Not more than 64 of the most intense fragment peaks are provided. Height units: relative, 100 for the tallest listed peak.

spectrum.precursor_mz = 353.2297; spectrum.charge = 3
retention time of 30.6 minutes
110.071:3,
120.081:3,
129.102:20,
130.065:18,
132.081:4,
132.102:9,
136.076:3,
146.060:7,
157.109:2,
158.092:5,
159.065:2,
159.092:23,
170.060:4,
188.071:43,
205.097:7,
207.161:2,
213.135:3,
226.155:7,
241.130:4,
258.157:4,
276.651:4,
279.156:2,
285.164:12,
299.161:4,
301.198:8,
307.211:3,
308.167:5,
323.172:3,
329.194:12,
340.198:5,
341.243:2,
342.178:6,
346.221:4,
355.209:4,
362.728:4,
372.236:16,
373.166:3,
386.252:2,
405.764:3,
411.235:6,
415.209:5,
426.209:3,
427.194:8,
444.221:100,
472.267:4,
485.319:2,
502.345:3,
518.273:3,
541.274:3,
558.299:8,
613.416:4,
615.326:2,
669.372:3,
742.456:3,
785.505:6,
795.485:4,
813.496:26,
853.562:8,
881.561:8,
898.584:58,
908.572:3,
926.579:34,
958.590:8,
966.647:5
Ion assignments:
132.102	y1
241.130	b2-17
258.157	b2
301.198	y8^3+
307.211	b5^2+
362.728	b6-18^2+
386.252	b3
485.319	b4
613.416	b5
742.456	b6
785.505	a7
795.485	b7-18
813.496	b7
898.584	a8
908.572	b8-18
926.579	b8
Best hit: RTKVKEALL (confidence 0.99)
Modifications: none; Intensity explained: 30%; Cleavages seen: 8 of 8; Protein match: Peptide-N(4)-(N-acetyl-beta-glucosaminyl)asparagine amidase (NGLY1, Q96IV0); Position in protein: 402-410; Taxon: Homo sapiens; Neutral mass: 1056.667 Da
Probably mixed in: RTADPKNAW (3+), giving y1 205.097, b3 329.194, b4 444.221, y4 518.273, b5 541.274, y5 615.326, b6 669.372

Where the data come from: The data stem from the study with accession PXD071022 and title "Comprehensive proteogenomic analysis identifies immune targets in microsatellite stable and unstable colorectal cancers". The origin of the sample is Homo sapiens. Conditions of this sample: material: primary tumor tissue (colon); clinical group: colorectal adenocarcinoma; extract: HLA class I peptides (W6/32 immunoprecipitation). Enzyme: none (no digestion step). Run on Orbitrap Ascend.